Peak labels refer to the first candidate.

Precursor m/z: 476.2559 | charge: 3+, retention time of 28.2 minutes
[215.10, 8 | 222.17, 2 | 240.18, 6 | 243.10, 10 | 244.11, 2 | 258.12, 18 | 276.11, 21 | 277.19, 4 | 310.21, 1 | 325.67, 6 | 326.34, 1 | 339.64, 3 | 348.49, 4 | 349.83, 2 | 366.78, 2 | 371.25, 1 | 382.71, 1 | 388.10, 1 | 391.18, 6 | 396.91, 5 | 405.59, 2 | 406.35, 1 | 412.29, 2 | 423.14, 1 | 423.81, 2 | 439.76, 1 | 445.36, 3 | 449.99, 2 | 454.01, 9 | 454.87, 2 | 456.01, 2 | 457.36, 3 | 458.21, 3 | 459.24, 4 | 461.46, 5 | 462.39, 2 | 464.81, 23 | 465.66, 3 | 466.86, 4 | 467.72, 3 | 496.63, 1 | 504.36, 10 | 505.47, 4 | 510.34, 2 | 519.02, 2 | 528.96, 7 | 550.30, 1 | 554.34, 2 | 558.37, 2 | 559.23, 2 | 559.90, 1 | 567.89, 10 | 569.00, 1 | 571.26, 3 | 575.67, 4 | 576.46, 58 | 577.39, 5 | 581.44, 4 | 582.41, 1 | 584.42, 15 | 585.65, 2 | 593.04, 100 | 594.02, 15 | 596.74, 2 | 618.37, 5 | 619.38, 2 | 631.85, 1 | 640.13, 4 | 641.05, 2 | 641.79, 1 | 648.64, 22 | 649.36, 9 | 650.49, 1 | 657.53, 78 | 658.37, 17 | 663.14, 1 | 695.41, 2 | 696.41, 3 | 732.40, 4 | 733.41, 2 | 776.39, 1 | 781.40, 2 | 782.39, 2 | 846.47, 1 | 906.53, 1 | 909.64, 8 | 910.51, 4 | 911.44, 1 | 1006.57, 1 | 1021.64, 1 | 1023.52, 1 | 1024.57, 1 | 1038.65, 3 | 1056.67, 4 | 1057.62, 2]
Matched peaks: 276.11 y2; 391.18 y3; 504.36 y4; 618.37 y5; 732.40 y6; 366.78 y6^2+; 1056.67 y9; 528.96 y9^2+; 593.04 y10^2+; 657.53 y11^2+; 243.10 b2; 581.44 b5; 576.46 b10^2+; 258.12 y2-H2O; 215.10 a2; 648.64 y11-H2O^2+ or y11-NH3^2+; 505.47 y4 iso1; 582.41 b5 iso1; 619.38 y5 iso1; 733.41 y6 iso1; 1057.62 y9 iso1
Ranking: {"IEKPINNNLDEK": "99%"}
Chemical formula: C61H103N17O22
Calculated mass: 1425.7464 Da
Error: -0.3 ppm
Explained intensity: 59%
Bonds covered: 9 of 11
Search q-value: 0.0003
Stretches of unproven order: P4-I5, E11-K12

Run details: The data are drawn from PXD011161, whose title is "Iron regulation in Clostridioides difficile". The sample material stems from Clostridioides difficile 050-P50-2011. Conditions of this sample: material: cells (cytoplasmic proteome); genotype: wild type; treatment: low iron; dose: 0.2 µM iron; time: exponential growth phase; medium: Clostridium difficile minimal medium (CDMM). The protease used was trypsin. Instrument = LTQ Orbitrap Elite; fragmentation = CID. Expect fragment mass errors of up to 0.5 m/z.